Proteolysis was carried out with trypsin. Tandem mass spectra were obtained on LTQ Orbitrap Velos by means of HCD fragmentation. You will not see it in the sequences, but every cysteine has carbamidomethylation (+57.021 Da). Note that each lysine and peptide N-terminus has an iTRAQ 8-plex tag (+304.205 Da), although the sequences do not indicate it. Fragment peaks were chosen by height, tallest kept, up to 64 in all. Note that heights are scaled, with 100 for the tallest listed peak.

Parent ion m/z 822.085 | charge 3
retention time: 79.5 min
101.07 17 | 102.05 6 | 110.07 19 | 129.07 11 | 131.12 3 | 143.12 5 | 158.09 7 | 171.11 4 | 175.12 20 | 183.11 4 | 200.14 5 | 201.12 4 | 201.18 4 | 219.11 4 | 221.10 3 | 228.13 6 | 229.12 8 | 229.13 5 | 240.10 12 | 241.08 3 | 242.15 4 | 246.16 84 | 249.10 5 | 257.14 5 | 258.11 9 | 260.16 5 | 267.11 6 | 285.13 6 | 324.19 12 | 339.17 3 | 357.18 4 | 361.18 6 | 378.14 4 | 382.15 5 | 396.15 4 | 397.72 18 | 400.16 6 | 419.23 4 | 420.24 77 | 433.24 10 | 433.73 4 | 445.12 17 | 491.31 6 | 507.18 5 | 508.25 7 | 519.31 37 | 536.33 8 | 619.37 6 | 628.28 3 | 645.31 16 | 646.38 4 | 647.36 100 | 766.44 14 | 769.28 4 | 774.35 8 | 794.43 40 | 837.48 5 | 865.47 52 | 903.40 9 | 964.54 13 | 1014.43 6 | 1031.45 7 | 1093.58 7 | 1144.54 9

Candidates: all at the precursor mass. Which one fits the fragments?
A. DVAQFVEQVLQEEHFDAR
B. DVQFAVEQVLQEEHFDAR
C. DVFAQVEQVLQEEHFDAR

DVQFAVEQVLQEEHFDAR, labeled B.

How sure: confident
Peaks accounted for: 101.07 Q immonium, 102.05 E immonium, 110.07 H immonium, 143.12 internal-AV-CO, 158.09 y1-NH3, 171.11 internal-AV, 175.12 y1, 200.14 internal-VQ-CO, 201.12 internal-VE-CO, 219.11 internal-FA, 228.13 internal-VQ, 229.12 internal-VE, 229.13 y2-NH3, 240.10 internal-EQ-H2O, 242.15 internal-LQ, 246.16 y2, 249.10 internal-EH-H2O, 257.14 internal-HF-CO, 258.11 internal-EQ, 267.11 internal-EH, 285.13 internal-HF, 339.17 internal-VEQ-H2O, 357.18 internal-VEQ, 361.18 y3, 378.14 internal-EEH-H2O, 396.15 internal-EEH, 400.16 internal-HFD, 420.24 b1, 491.31 a2, 508.25 y4, 519.31 b2, 619.37 a3, 628.28 y5-NH3, 645.31 y5, 647.36 b3, 766.44 a4, 774.35 y6, 794.43 b4, 837.48 a5, 865.47 b5, 903.40 y7, 964.54 b6, 1014.43 y8-NH3, 1031.45 y8, 1093.58 b7, 1144.54 y9